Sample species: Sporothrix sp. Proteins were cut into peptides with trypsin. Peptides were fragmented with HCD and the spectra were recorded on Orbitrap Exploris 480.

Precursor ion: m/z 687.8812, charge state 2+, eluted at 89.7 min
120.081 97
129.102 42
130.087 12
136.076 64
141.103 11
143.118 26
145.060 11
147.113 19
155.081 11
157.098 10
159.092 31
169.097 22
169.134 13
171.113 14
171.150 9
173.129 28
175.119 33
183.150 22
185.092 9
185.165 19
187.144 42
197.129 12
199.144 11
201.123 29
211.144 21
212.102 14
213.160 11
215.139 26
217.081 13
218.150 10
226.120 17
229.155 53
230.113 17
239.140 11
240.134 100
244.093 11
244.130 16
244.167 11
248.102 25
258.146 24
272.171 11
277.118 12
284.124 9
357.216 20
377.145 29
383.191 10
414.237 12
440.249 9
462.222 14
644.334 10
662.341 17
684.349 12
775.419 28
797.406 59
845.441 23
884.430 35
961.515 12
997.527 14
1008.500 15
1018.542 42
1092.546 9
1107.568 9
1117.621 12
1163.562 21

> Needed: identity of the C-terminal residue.
Lysine, i.e. K.

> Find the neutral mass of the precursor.
1373.748 Da, i.e. (m/z − 1.00728) × 2.

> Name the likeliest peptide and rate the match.
1) [+43.0058]-TLVGMRIREEK | 0.90

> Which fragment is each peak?
240.134 -> b2-H2O, 1018.542 -> y8, 129.102 -> y1-H2O, 258.146 -> b2, 357.216 -> b3, 147.113 -> y1, 961.515 -> y7, 414.237 -> b4, 1117.621 -> y9, 684.349 -> b6-NH3, 130.087 -> y1-NH3, 145.060 -> b1

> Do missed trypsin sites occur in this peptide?
The count is 2, after R6 and R8.

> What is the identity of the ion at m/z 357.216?
You are looking at b3 at m/z 357.216, which corresponds to the first 3 residues (TLV), charge 1+.

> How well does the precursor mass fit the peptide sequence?
With a calculated m/z of 687.8797, the error comes to +2.1 ppm.

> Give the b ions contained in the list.
b1, b2, b3 and b4.